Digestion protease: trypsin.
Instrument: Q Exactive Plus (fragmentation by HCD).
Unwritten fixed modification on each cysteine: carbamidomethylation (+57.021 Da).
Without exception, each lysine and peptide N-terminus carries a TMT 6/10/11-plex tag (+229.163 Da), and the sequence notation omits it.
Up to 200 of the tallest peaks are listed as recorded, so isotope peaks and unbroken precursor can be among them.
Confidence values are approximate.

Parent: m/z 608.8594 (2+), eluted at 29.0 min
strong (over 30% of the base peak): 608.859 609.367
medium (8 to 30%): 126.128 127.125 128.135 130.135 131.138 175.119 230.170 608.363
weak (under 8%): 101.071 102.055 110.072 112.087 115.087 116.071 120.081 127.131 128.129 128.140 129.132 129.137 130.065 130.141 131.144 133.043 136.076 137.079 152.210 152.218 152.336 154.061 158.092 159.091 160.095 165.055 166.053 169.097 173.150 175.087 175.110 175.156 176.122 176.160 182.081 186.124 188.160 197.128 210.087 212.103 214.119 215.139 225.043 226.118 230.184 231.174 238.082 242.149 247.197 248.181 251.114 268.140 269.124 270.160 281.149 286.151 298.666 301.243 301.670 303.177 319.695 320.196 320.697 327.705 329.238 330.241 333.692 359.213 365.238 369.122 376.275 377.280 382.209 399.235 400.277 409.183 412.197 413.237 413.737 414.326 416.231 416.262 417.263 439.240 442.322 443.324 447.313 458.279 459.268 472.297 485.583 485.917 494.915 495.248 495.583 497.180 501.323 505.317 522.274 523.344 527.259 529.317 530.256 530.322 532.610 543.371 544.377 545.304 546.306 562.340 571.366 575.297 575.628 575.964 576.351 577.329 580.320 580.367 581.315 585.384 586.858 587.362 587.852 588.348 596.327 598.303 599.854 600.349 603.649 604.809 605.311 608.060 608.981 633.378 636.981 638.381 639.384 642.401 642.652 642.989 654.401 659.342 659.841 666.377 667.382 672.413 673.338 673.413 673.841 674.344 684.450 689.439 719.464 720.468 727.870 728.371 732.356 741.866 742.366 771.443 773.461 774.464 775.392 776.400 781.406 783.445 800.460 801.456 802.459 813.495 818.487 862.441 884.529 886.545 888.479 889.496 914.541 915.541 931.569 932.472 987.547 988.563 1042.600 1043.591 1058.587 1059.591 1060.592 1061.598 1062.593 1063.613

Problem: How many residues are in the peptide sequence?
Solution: 8 residues.

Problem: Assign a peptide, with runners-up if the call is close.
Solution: VLTEELQR (99%)

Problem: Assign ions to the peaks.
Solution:
175.119 → y1
303.177 → y2
416.262 → y3
545.304 → y4
775.392 → y6
888.479 → y7
329.238 → b1
442.322 → b2
543.371 → b3
672.413 → b4
801.456 → b5
914.541 → b6
1042.600 → b7
158.092 → y1-17
286.151 → y2-17
399.235 → y3-17
654.401 → b4-18
783.445 → b5-18
301.243 → a1
414.326 → a2
773.461 → a5
886.545 → a6
599.854 → precursor-18^2
608.859 → precursor^2
101.071 → imm. Q
102.055 → imm. E
112.087 → imm. R-17
230.170 → tag ion
126.128 → tag reporter
127.125 → tag reporter
127.131 → tag reporter
128.129 → tag reporter
128.135 → tag reporter
128.140 → tag reporter
129.132 → tag reporter
129.137 → tag reporter
130.135 → tag reporter
130.141 → tag reporter
131.138 → tag reporter
131.144 → tag reporter
176.122 → y1 M+1
231.174 → tag ion M+1
330.241 → b1 M+1
417.263 → y3 M+1
443.324 → b2 M+1
544.377 → b3 M+1
546.306 → y4 M+1
673.413 → b4 M+1
774.464 → a5 M+1
776.400 → y6 M+1
802.459 → b5 M+1
915.541 → b6 M+1
Apparently also in the isolation window: VAELEAK (2+, m/z 609.38): y1 376.275, b2 400.277, y2 447.313, b3 529.317, y3 576.351, b4 642.401, y4 689.439, b5 771.443, y5 818.487